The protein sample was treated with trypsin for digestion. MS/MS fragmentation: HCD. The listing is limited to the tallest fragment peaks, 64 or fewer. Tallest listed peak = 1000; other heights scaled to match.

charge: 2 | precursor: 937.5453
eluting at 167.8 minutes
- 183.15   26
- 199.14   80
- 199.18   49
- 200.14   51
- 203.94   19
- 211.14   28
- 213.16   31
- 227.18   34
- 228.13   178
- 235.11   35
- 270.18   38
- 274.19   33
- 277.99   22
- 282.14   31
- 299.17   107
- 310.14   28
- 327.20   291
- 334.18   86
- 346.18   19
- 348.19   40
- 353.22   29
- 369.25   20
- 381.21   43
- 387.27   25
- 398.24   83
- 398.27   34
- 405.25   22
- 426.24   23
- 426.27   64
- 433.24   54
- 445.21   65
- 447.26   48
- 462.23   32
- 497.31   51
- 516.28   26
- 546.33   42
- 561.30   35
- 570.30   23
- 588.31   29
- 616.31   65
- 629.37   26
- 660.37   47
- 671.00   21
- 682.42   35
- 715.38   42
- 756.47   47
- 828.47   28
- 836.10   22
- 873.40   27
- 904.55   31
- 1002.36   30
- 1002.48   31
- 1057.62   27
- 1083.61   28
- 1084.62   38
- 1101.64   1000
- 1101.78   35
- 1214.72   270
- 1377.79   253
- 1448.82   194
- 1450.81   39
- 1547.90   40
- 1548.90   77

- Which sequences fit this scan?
  1) VVQVAYLPTFGNVVIVR (0.99)

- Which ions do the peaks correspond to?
  1101.64,y10
327.20,b3
1214.72,y11
1377.79,y12
1448.82,y13
228.13,int(VQ)
299.17,int(QVA)
334.18,int(VAY)
398.24,int(VQVA)
199.14,b2
616.31,int(PTFGNV)
426.27,b4
200.14,int(VQ-CO)
497.31,b5
447.26,int(VAYL)
660.37,b6
756.47,y7
348.19,int(AYL)
1547.90,y14
1084.62,y10-NH3
235.11,int(AY)
682.42,y6-NH3
398.27,a4
274.19,y2
462.23,int(QVAY)
213.16,int(VI)
211.14,int(LP)
183.15,int(LP-CO)
387.27,y3
346.18,int(PTF)

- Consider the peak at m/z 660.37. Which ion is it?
  The ion at m/z 660.37 is b6, corresponding to the first 6 residues (VVQVAY), charge 1+.

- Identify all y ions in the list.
  y2, y3, y7, y10, y11, y12, y13 and y14.